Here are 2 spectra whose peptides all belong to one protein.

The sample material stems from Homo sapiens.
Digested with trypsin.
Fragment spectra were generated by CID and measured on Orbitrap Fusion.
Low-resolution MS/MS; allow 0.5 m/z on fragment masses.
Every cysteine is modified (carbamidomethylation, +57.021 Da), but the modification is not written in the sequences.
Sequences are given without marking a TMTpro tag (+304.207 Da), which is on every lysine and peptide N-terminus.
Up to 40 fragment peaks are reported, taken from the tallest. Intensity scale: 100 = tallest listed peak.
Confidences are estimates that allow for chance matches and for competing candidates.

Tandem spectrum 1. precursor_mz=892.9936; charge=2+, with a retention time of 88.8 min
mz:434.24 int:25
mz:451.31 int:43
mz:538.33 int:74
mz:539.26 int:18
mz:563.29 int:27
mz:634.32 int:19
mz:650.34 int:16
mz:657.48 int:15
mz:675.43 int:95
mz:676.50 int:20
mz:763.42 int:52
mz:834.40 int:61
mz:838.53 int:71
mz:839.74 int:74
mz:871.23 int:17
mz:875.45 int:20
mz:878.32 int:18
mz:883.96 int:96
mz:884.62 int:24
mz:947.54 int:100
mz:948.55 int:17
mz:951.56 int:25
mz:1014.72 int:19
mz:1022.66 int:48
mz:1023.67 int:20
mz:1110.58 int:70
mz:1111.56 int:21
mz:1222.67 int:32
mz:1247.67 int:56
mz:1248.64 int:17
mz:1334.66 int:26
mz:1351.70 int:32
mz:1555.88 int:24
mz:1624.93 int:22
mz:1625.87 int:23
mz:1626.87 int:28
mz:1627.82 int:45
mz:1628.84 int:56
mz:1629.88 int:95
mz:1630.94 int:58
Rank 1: EEAEALYHSK
Estimated confidence: 0.99
Not ruled out: nothing close
Fragment annotation:
mz:434.24 int:25 (b(1))
mz:451.31 int:43 (y(1))
mz:538.33 int:74 (y(2))
mz:539.26 int:18 (y(2) iso1)
mz:563.29 int:27 (b(2))
mz:634.32 int:19 (b(3))
mz:650.34 int:16 (unassigned)
mz:657.48 int:15 (y(3)-H2O)
mz:675.43 int:95 (y(3))
mz:676.50 int:20 (unassigned)
mz:763.42 int:52 (b(4))
mz:834.40 int:61 (b(5))
mz:838.53 int:71 (y(4))
mz:839.74 int:74 (unassigned)
mz:871.23 int:17 (unassigned)
mz:875.45 int:20 (unassigned)
mz:878.32 int:18 (unassigned)
mz:883.96 int:96 (parent-H2O++)
mz:884.62 int:24 (unassigned)
mz:947.54 int:100 (b(6))
mz:948.55 int:17 (b(6) iso1)
mz:951.56 int:25 (y(5))
mz:1014.72 int:19 (unassigned)
mz:1022.66 int:48 (y(6))
mz:1023.67 int:20 (y(6) iso1)
mz:1110.58 int:70 (b(7))
mz:1111.56 int:21 (b(7) iso1)
mz:1222.67 int:32 (y(8))
mz:1247.67 int:56 (b(8))
mz:1248.64 int:17 (b(8) iso1)
mz:1334.66 int:26 (b(9))
mz:1351.70 int:32 (y(9))
mz:1555.88 int:24 (unassigned)
mz:1624.93 int:22 (unassigned)
mz:1625.87 int:23 (unassigned)
mz:1626.87 int:28 (unassigned)
mz:1627.82 int:45 (unassigned)
mz:1628.84 int:56 (unassigned)
mz:1629.88 int:95 (unassigned)
mz:1630.94 int:58 (unassigned)

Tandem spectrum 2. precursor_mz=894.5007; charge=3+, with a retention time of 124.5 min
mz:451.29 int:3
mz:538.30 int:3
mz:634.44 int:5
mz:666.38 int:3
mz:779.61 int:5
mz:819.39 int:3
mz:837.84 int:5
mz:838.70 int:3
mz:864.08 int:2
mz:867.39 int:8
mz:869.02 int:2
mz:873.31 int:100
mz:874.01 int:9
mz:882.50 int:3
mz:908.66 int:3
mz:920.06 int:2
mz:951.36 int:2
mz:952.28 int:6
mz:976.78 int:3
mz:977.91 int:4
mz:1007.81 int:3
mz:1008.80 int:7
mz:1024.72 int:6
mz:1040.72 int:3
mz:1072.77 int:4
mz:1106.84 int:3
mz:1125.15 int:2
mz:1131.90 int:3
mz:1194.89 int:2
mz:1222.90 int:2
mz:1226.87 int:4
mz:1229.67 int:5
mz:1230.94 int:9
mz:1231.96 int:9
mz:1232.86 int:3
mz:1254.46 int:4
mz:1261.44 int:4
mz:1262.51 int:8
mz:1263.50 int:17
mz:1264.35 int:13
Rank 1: DVDNAYM(ox)IKVELQSK
Estimated confidence: 0.99
Not ruled out: nothing close
Fragment annotation:
mz:451.29 int:3 (y(1))
mz:538.30 int:3 (y(2))
mz:634.44 int:5 (b(3))
mz:666.38 int:3 (y(3))
mz:779.61 int:5 (y(4))
mz:819.39 int:3 (b(5))
mz:837.84 int:5 (unassigned)
mz:838.70 int:3 (unassigned)
mz:864.08 int:2 (unassigned)
mz:867.39 int:8 (unassigned)
mz:869.02 int:2 (unassigned)
mz:873.31 int:100 (unassigned)
mz:874.01 int:9 (unassigned)
mz:882.50 int:3 (unassigned)
mz:908.66 int:3 (y(5))
mz:920.06 int:2 (unassigned)
mz:951.36 int:2 (unassigned)
mz:952.28 int:6 (b(11)++)
mz:976.78 int:3 (unassigned)
mz:977.91 int:4 (unassigned)
mz:1007.81 int:3 (y(6))
mz:1008.80 int:7 (b(12)++)
mz:1024.72 int:6 (y(12)++)
mz:1040.72 int:3 (unassigned)
mz:1072.77 int:4 (b(13)++)
mz:1106.84 int:3 (unassigned)
mz:1125.15 int:2 (unassigned)
mz:1131.90 int:3 (y(14)++)
mz:1194.89 int:2 (unassigned)
mz:1222.90 int:2 (unassigned)
mz:1226.87 int:4 (unassigned)
mz:1229.67 int:5 (unassigned)
mz:1230.94 int:9 (unassigned)
mz:1231.96 int:9 (unassigned)
mz:1232.86 int:3 (unassigned)
mz:1254.46 int:4 (unassigned)
mz:1261.44 int:4 (unassigned)
mz:1262.51 int:8 (unassigned)
mz:1263.50 int:17 (unassigned)
mz:1264.35 int:13 (unassigned)

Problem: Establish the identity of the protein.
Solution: Keratin, type II cytoskeletal 2 epidermal (KRT2, P35908).

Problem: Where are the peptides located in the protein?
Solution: DVDNAYMIKVELQSK (288-302), EEAEALYHSK (365-374).

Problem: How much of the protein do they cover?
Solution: covered=25; length=639 residues; coverage=4%